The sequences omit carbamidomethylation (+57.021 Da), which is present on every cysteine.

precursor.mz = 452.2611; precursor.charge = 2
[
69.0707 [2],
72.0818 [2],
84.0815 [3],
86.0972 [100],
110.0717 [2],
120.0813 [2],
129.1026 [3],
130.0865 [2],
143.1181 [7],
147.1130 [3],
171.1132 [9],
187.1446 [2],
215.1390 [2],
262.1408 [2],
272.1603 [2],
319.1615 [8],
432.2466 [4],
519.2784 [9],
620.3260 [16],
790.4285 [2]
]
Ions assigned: y_1+ at 147.1130 | y_2+ at 262.1408 | y_3+ at 319.1615 | y_4+ at 432.2466 | y_5+ at 519.2784 | y_6+ at 620.3260 | y_8+ at 790.4285 | b_2+ at 171.1132 | y_1-H2O+ at 129.1026 | y_1-NH3+ at 130.0865 | a_2+ at 143.1181 | int(IT-CO) at 187.1446 | int(IT) at 215.1390 | int(GIT) at 272.1603 | imm(K-NH3) at 84.0815 | imm(L/I) at 86.0972
Best candidate: LGITSLGDK [very strong, 99%]
Modified residues: none
Elemental formula: C39H70N10O14
Matched intensity: 96%
Backbone bonds with an ion: 8 of 8
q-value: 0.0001
Observed mass: 902.508 Da
Order not fixed by the main ion series: none

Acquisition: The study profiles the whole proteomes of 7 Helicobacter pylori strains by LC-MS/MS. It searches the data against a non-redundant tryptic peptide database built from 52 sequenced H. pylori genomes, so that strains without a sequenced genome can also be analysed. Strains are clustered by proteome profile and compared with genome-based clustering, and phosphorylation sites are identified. Conditions of this sample: organism: Helicobacter pylori. The protease used was trypsin.